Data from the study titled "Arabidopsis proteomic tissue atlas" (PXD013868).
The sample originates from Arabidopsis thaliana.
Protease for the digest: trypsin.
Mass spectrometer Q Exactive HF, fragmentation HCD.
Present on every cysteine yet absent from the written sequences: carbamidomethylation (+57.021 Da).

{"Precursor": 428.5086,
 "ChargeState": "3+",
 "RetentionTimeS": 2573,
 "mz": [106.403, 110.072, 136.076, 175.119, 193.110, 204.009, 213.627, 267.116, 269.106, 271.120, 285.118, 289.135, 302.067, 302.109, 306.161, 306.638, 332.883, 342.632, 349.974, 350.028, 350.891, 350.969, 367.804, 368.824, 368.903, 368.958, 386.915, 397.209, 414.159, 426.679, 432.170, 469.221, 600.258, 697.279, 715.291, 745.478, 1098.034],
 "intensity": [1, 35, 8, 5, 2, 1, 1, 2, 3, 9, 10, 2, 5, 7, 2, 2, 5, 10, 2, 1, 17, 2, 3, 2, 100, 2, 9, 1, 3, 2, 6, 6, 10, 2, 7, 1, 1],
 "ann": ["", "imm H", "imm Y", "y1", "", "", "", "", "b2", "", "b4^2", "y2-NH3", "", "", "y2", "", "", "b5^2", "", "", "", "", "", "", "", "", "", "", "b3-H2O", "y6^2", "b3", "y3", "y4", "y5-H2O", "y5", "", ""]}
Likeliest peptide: HMYHDMYMR
How sure: 99%
Mods: none
Chemical formula: C55H78N16O14S3
Precursor error: -0.5 ppm
Share of listed intensity explained: 38%
Backbone bonds with an ion: 7 of 8
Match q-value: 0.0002
Neutral mass: 1282.504 Da
Stretches of unproven order: H1-M2